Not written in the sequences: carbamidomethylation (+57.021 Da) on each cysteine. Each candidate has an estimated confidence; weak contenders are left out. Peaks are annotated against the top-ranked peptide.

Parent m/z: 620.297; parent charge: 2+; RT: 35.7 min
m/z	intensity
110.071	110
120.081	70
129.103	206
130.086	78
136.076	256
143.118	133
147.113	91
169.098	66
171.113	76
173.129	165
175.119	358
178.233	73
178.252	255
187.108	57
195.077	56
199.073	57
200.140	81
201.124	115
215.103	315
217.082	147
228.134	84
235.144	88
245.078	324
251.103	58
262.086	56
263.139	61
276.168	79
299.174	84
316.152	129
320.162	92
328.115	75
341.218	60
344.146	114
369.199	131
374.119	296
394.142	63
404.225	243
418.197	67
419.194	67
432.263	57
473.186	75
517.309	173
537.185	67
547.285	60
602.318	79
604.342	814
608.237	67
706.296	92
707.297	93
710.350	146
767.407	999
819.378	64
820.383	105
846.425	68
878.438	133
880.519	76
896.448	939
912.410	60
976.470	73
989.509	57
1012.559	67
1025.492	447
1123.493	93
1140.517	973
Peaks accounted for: 767.407 = y6, 1140.517 = y9, 896.448 = y7, 604.342 = y5, 1025.492 = y8, 175.119 = y1, 245.078 = int(DE), 215.103 = b2, 374.119 = int(DEE), 136.076 = imm. Y, 404.225 = y3, 517.309 = y4, 173.129 = int(SL-CO), 217.082 = int(DE-CO), 878.438 = y7-H2O, 316.152 = a3, 201.124 = int(SL), 344.146 = b3, 1123.493 = y9-NH3, 276.168 = y2, 473.186 = b4, 537.185 = int(DEEY), 251.103 = int(YS), 187.108 = a2
Best candidate: VDEEYSLQTR
Probability correct: 99%
Share of listed intensity explained: 68%; Backbone bonds with an ion: 9 of 9; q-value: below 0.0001; Observed mass: 1238.579 Da

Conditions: Sample source (organism): Moorella thermoacetica ATCC 39073. Sample details: strain: ATCC 39073. Proteolysis was carried out with trypsin. Instrument used: Orbitrap Fusion Lumos. Fragmentation used: HCD.